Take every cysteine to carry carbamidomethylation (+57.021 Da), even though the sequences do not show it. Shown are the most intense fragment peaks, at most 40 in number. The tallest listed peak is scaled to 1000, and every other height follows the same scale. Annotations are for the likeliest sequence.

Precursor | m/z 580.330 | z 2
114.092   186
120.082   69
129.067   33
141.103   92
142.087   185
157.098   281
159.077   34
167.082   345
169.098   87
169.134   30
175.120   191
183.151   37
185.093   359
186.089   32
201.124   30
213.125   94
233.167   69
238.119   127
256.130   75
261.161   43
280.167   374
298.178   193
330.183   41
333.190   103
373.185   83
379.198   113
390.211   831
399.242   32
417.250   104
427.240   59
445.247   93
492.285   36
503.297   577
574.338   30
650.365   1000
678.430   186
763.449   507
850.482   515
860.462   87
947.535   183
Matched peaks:
175.12: y(1) +R
333.19: y(3) +SA
390.21: y(4) +G
503.30: y(5) +L
650.37: y(6) +F
763.45: y(7) +L
850.48: y(8) +S
947.54: y(9) +P
142.09: b(1) +[+42.0106]-V
213.13: b(2) +A
373.19: y(4)-NH3
379.20: b(4)-H2O
492.29: b(5)-H2O
114.09: a(1)
141.10: AP-CO internal
157.10: PS-CO internal
159.08: SA internal
167.08: PS-H2O internal
169.10: AP internal
185.09: PS internal
201.12: SL internal
233.17: LF-CO internal
238.12: APS-H2O internal
256.13: APS internal
261.16: LF internal
280.17: PSL-H2O internal
298.18: PSL internal
445.25: PSLF internal
120.08: immonium F
Proposed peptide: [+42.0106]-VAPSLFLGSAR (prob. 99%)
Modified residues: acetylation on the N-terminus
Chemical formula: C53H86N14O15
Monoisotopic mass: 1158.6397 Da
Explained intensity: 91%
Bonds covered: 9 of 10
Protein match: Dual specificity phosphatase 28 (DUSP28, Q4G0W2)
Protein positions: 22-32
Measured neutral mass: 1158.645 Da

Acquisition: Organism of origin: Homo sapiens. The proteins had been digested by trypsin. The peptide ions were fragmented by HCD.